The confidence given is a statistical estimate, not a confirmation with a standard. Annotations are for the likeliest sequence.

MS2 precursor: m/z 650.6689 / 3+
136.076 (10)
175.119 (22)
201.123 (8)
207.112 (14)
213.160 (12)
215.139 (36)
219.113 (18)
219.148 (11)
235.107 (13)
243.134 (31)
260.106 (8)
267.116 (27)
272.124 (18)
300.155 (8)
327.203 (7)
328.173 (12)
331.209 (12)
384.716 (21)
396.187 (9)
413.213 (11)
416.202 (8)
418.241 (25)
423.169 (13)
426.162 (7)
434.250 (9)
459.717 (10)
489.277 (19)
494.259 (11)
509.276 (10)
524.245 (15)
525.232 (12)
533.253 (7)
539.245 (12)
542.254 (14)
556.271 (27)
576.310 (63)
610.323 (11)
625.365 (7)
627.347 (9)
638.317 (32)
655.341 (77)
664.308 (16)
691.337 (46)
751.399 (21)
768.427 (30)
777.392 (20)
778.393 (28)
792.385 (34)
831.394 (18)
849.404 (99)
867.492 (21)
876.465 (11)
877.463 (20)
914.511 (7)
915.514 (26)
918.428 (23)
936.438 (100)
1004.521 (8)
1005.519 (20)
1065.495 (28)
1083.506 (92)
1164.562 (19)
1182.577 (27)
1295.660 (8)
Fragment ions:
* 175.119 = y1 +R
* 331.209 = y3 +GV
* 418.241 = y4 +S
* 489.277 = y5 +A
* 576.310 = y6 +S
* 691.337 = y7 +D
* 792.385 = y8 +T
* 849.404 = y9 +G
* 936.438 = y10 +S
* 1083.506 = y11 +F
* 542.254 = y11 2+
* 1182.577 = y12 +V
* 1295.660 = y13 +L
* 243.134 = b2 +IE
* 300.155 = b3 +G
* 556.271 = b6 +AAN
* 655.341 = b7 +V
* 768.427 = b8 +L
* 867.492 = b9 +V
* 831.394 = y9-H2O
* 416.202 = y9-H2O 2+
* 918.428 = y10-H2O
* 459.717 = y10-H2O 2+
* 1065.495 = y11-H2O
* 533.253 = y11-H2O 2+
* 1164.562 = y12-H2O
* 539.245 = b6-NH3
* 638.317 = b7-NH3
* 751.399 = b8-NH3
* 215.139 = a2
* 627.347 = a7
* 207.112 = int. FS-CO
* 213.160 = int. VL
* 235.107 = int. FS
* 327.203 = int. NVL
First choice: IEGAANVLVFSGTDSASGVR
Assignment confidence: 0.99
PTMs: none | Formula: C83H136N24O30 | Calculated monoisotopic mass: 1948.9854 Da | Precursor mass error: -0.3 ppm | Matched intensity: 72% | Protein: Malate dehydrogenase (Oxaloacetate-decarboxylating) (NADP(+))., Phosphate acetyltransferase (Pden_2224, A1B472) | Residues: 690-709 | Taxon: Paracoccus denitrificans | Measured neutral mass: 1948.985 Da

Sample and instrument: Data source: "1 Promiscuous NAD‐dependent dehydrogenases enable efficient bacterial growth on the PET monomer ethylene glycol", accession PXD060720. The biological source of the sample is Paracoccus denitrificans SD1. The protease here was trypsin. MS2 spectra: HCD, acquired on Orbitrap Exploris 480.